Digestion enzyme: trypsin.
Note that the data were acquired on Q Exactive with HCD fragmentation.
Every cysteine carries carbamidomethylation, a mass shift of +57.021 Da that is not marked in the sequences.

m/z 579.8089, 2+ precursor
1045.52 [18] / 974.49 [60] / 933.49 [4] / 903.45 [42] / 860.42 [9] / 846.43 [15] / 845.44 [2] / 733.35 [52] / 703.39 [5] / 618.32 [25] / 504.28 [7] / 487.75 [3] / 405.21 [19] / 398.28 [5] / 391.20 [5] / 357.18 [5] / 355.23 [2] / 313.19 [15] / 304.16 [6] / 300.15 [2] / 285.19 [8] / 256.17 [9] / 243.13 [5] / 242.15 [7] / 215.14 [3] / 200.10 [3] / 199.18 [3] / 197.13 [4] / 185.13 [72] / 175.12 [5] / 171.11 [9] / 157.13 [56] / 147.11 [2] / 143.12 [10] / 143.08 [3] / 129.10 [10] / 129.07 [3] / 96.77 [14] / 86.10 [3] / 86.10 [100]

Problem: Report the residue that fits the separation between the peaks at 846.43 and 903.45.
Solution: That is a gap of 57.02, so it matches glycine (G) (residue mass 57.02).

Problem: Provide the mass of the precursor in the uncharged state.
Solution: Applying (m/z − 1.00728) × 2 yields 1157.603 Da.

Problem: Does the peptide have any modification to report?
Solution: No.

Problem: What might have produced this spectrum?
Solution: LAAGLDNVTRE, 99%

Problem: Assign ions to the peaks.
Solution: 304.16 is y2, 405.21 is y3, 504.28 is y4, 618.32 is y5, 733.35 is y6, 846.43 is y7, 903.45 is y8, 974.49 is y9, 487.75 is y9++, 1045.52 is y10, 185.13 is b2, 256.17 is b3, 313.19 is b4, 157.13 is a2, 285.19 is a4, 129.07 is int AG, 143.08 is int AA, 143.12 is int GL-CO, 171.11 is int GL, 200.10 is int AAG, 242.15 is int AGL, 357.18 is int AGLD, 86.10 is immonium L/I

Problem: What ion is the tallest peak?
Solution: For m/z 86.10, the assignment is immonium L/I: the immonium ion of leucine or isoleucine.